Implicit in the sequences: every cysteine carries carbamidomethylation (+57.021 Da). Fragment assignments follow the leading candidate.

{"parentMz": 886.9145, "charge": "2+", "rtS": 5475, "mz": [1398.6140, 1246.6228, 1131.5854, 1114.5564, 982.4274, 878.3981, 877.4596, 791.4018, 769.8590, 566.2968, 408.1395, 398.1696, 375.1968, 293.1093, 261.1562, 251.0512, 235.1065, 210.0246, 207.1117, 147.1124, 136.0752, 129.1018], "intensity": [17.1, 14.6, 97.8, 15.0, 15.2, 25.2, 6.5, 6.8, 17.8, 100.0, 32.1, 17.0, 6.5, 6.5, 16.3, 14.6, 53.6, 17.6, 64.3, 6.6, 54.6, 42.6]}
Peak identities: 147.1124 = y1 +K | 261.1562 = y2 +N | 375.1968 = y3 +N | 791.4018 = y7 | 1131.5854 = y10 +PSR | 566.2968 = y10²⁺ | 1246.6228 = y11 +D | 769.8590 = y13²⁺ +YE | 235.1065 = b2 +SF | 398.1696 = b3 +Y | 982.4274 = b8 | 1398.6140 = b12 | 129.1018 = y1-H2O | 1114.5564 = y10-NH3 | 207.1117 = a2 | 878.3981 = precursor-NH3²⁺ | 408.1395 = internal YED | 136.0752 = Y immonium
Candidate sequences:
- SFYEDPSRPYGVNNK, 0.99
Modifications: none; Molecular formula: C79H113N21O26; Precursor error: -1.2 ppm; Intensity explained: 93%; From protein: Ubiquinol--cytochrome c reductase, cytochrome c1 (petC, Q88N93); Residues whose order the peaks leave open: S1-F2, P6-R8, P9-V12

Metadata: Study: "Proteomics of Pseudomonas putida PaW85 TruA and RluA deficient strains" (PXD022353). Organism of origin: Pseudomonas putida KT2440. The sample: strain: PaW85 (KT2440 isogenic); material: whole cells; genotype: rluA deletion; medium: M9 glucose + casamino acids; time: mid-log phase. Digestion was done with trypsin. MS/MS acquired on LTQ Orbitrap XL.